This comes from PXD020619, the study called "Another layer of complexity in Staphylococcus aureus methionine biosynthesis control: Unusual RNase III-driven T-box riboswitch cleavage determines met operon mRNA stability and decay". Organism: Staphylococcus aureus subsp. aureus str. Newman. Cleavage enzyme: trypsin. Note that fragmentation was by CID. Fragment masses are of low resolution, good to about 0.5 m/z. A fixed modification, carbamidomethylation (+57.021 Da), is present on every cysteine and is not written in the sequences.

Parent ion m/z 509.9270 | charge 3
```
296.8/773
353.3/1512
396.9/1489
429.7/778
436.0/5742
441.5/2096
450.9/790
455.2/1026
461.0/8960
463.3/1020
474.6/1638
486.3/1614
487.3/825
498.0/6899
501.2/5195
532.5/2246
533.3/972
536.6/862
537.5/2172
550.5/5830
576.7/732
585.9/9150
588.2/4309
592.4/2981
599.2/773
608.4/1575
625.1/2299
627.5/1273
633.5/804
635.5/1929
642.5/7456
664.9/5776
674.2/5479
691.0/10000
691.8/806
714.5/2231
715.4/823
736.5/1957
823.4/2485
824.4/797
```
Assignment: FPIPHISTGDMFR[+10.0083]
Est. probability: 99%
Modified residues: a heavy SILAC label on R13
Elemental formula: C64[13C]6H104N14[15N]4O18S
Calculated mass: 1526.7579 Da
Share of listed intensity explained: 48%
Bond coverage: 10 of 12
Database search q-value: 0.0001
Precursor neutral mass: 1526.759 Da
Peak assignments: {"296.8": "b5++", "353.3": "b6++", "396.9": "b7++", "455.2": "b4 or y12-H2O+++", "461.0": "y12+++", "463.3": "y3", "537.5": "y9++", "585.9": "y10++", "592.4": "b5", "599.2": "b11++", "633.5": "y11-H2O++", "635.5": "y5", "642.5": "y11++", "691.0": "y12++", "736.5": "y6", "823.4": "y7", "824.4": "y7 isotope"}